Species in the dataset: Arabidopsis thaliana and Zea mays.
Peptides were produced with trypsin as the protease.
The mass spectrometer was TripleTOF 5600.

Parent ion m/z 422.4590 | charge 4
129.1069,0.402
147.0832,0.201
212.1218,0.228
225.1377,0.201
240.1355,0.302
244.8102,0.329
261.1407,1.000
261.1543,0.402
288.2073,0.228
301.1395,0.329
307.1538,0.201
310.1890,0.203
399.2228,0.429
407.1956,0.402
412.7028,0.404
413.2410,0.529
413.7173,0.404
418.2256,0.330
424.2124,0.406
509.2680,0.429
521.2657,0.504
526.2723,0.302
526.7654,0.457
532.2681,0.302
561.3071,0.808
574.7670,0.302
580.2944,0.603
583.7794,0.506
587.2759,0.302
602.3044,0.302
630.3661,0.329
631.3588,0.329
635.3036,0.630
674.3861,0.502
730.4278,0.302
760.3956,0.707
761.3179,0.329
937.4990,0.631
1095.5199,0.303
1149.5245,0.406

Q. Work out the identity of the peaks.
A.
310.1890	y_2
424.2124	y_3
521.2657	y_4
261.1407	y_4++
635.3036	y_5
509.2680	b_4
580.2944	b_5
412.7028	b_7++
937.4990	b_8
526.7654	b_9++
583.7794	b_10++
147.0832	y_2-NH3++
407.1956	y_3-NH3
760.3956	b_7-CH4SO
1149.5245	b_10-NH3
574.7670	b_10-H2O++

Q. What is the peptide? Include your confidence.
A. GKWHAPM[+15.9949]IDNPNYK (confidence 99%)

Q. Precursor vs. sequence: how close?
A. The computed m/z is 422.4569; the error is therefore +5.0 ppm.

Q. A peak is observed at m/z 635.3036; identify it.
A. m/z 635.3036 is identified as y_5, representing the last 5 residues (NPNYK), charge 1+.

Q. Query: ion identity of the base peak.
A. At m/z 261.1407 the ion is y_4++, which denotes the last 4 residues (PNYK), charge 2+.